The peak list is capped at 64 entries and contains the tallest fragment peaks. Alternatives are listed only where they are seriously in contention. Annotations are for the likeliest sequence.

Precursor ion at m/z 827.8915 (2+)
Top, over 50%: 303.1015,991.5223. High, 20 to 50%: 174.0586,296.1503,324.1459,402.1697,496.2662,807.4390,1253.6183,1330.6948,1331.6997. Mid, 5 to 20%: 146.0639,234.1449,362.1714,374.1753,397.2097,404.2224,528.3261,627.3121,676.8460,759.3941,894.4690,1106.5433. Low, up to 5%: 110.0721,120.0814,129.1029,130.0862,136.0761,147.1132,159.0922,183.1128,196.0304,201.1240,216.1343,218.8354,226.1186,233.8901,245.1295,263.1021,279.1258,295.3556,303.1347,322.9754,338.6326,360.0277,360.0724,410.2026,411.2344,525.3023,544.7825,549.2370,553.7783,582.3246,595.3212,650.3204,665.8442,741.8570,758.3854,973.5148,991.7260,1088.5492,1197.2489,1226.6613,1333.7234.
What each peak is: [(147.1132, "y1"), (234.1449, "y2"), (397.2097, "y3"), (525.3023, "y4"), (582.3246, "y5"), (807.4390, "y7"), (404.2224, "y7++"), (894.4690, "y8"), (991.5223, "y9"), (496.2662, "y9++"), (1106.5433, "y10"), (553.7783, "y10++"), (1253.6183, "y11"), (627.3121, "y11++"), (676.8460, "y12++"), (174.0586, "b1"), (303.1015, "b2"), (402.1697, "b3"), (549.2370, "b4"), (129.1029, "y1-H2O"), (130.0862, "y1-NH3"), (216.1343, "y2-H2O"), (973.5148, "y9-H2O"), (146.0639, "a1"), (374.1753, "a3"), (226.1186, "int. PQ"), (263.1021, "int. FD"), (362.1714, "int. VFD"), (410.2026, "int. PSPQ"), (411.2344, "int. PQGK"), (595.3212, "int. PSPQGK"), (120.0814, "imm. F"), (136.0761, "imm. Y")]
Assignment: [Acetyl]-MEVFDPSPQGKYSK (0.99)
PTMs: acetylation on the N-terminus | Calculated monoisotopic mass: 1653.7709 Da | Explained intensity: 67% | Cleavages seen: 12 of 13 | Protein's organism: Homo sapiens | Residues the ladder does not order: P8-Q9

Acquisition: The sample derives from Homo sapiens. The spectra were recorded with HCD fragmentation.